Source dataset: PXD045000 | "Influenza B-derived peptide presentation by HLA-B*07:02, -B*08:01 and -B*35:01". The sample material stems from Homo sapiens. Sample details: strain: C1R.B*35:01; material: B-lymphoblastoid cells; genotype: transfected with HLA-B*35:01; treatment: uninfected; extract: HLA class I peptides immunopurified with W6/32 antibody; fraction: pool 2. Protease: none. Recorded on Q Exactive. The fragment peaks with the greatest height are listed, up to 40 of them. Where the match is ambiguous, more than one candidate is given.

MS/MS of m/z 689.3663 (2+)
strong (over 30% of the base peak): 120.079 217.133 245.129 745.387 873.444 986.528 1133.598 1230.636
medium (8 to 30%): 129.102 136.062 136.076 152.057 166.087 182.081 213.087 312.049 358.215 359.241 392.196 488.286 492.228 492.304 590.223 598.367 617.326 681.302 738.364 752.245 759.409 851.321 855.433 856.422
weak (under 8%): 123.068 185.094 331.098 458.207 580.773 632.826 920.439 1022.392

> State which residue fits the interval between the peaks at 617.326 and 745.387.
With a residue mass of 128.059, glutamine (Q) matches the gap of 128.061.

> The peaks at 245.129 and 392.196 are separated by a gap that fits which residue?
The match is phenylalanine (F): gap 147.067, residue mass 147.068.

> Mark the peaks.
359.241,y3 +ARL
488.286,y4 +E
617.326,y5 +E
745.387,y6 +Q
873.444,y7 +Q
986.528,y8 +L
1133.598,y9 +F
245.129,b2 +FP
392.196,b3 +F
855.433,y7-H2O
856.422,y7-NH3
217.133,a2
358.215,internal-PFL
120.079,Imm-F

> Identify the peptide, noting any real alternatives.
FPFLQQEEARL
P(correct): 99%
Runners-up: nothing close

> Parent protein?
V-type proton ATPase 116 kDa subunit a 3 (TCIRG1, Q13488), residues 244 to 254.